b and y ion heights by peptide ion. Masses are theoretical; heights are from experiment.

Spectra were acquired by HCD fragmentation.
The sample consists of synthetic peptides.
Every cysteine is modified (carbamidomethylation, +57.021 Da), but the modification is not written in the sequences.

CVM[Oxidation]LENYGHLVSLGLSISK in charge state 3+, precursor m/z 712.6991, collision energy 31
• 147.113 → 34 <y1+>
• 234.145 → 59 <y2+>
• 260.106 → 80 <b2+>
• 347.229 → 14 <y3+>
• 407.142 → 59 <b3+>
• 434.261 → 30 <y4+>
• 520.226 → 12 <b4+>
• 547.345 → 3 <y5+>
• 560.731 → 27 <b9++>
• 577.351 → 14 <y11++>
• 604.366 → 31 <y6+>
• 605.861 → 11 <y12++>
• 617.273 → 16 <b10++>
• 687.393 → 4 <y13++>
• 717.451 → 15 <y7+>
• 744.414 → 31 <y14++>
• 804.483 → 80 <y8+>
• 808.936 → 52 <y15++>
• 865.478 → 64 <y16++>
• 903.551 → 61 <y9+>
• 938.995 → 100 <y17++>
• 988.530 → 6 <y18++>
• 1016.635 → 35 <y10+>
• 1153.694 → 12 <y11+>
• 1210.715 → 16 <y12+>

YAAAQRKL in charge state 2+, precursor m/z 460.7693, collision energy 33
• 235.108 → 43 <b2+>
• 260.197 → 2 <y2+>
• 306.145 → 9 <b3+>
• 308.200 → 8 <y5++>
• 343.719 → 28 <y6++>
• 379.238 → 25 <y7++>
• 416.298 → 4 <y3+>
• 544.357 → 17 <y4+>
• 615.394 → 38 <y5+>
• 686.431 → 100 <y6+>
• 757.468 → 43 <y7+>

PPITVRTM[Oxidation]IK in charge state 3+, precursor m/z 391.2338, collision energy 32
• 147.113 → 37 <y1+>
• 195.113 → 4 <b2+>
• 260.197 → 14 <y2+>
• 308.197 → 1 <b3+>
• 332.711 → 1 <b6++>
• 383.235 → 10 <b7++>
• 407.232 → 1 <y3+>
• 409.245 → 5 <b4+>
• 432.752 → 30 <y7++>
• 456.752 → 15 <b8++>
• 489.294 → 35 <y8++>
• 508.280 → 5 <y4+>
• 537.821 → 100 <y9++>
• 664.381 → 7 <y5+>
• 763.449 → 11 <y6+>
• 864.497 → 100 <y7+>
• 977.581 → 23 <y8+>

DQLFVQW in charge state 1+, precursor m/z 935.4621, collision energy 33
• 205.097 → 2 <y1+>
• 244.093 → 92 <b2+>
• 333.156 → 11 <y2+>
• 357.177 → 100 <b3+>
• 432.224 → 2 <y3+>
• 504.245 → 22 <b4+>
• 603.314 → 4 <b5+>

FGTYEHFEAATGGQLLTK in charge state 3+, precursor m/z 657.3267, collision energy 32
• 147.113 → 27 <y1+>
• 205.097 → 39 <b2+>
• 248.160 → 43 <y2+>
• 306.145 → 7 <b3+>
• 361.245 → 21 <y3+>
• 409.243 → 8 <y8++>
• 474.329 → 8 <y4+>
• 659.409 → 30 <y6+>
• 686.865 → 26 <y13++>
• 716.430 → 100 <y7+>
• 735.310 → 24 <b6+>
• 817.478 → 66 <y8+>
• 832.918 → 6 <y15++>
• 882.378 → 7 <b7+>
• 883.441 → 19 <y16++>
• 888.515 → 29 <y9+>
• 911.952 → 53 <y17++>
• 959.552 → 28 <y10+>
• 1011.421 → 18 <b8+>
• 1082.458 → 23 <b9+>
• 1088.595 → 19 <y11+>
• 1153.495 → 22 <b10+>
• 1235.663 → 22 <y12+>

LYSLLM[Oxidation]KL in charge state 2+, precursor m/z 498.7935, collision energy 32
• 132.102 → 10 <y1+>
• 260.197 → 42 <y2+>
• 277.155 → 33 <b2+>
• 364.187 → 15 <b3+>
• 407.232 → 44 <y3+>
• 433.246 → 6 <b7++>
• 442.252 → 3 <y7++>
• 477.271 → 5 <b4+>
• 520.316 → 33 <y4+>
• 590.355 → 3 <b5+>
• 633.400 → 16 <y5+>
• 720.432 → 100 <y6+>
• 865.485 → 10 <b7+>
• 883.496 → 41 <y7+>

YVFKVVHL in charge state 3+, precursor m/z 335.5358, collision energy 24
• 132.102 → 9 <y1+>
• 234.152 → 3 <y4++>
• 263.139 → 13 <b2+>
• 269.161 → 33 <y2+>
• 298.200 → 16 <y5++>
• 368.229 → 24 <y3+>
• 371.734 → 100 <y6++>
• 410.207 → 2 <b3+>
• 421.268 → 90 <y7++>
• 437.253 → 2 <b7++>
• 467.298 → 44 <y4+>
• 595.393 → 54 <y5+>
• 637.371 → 1 <b5+>
• 736.439 → 2 <b6+>
• 742.461 → 21 <y6+>

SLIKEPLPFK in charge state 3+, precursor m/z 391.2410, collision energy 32
• 147.113 → 34 <y1+>
• 196.121 → 10 <y3++>
• 201.123 → 24 <b2+>
• 294.181 → 53 <y2+>
• 314.207 → 6 <b3+>
• 334.703 → 1 <b6++>
• 391.234 → 100 <y3+>
• 429.758 → 4 <y7++>
• 442.302 → 5 <b4+>
• 504.318 → 4 <y4+>
• 571.345 → 30 <b5+>
• 601.371 → 12 <y5+>
• 668.398 → 20 <b6+>
• 730.413 → 5 <y6+>
• 858.508 → 4 <y7+>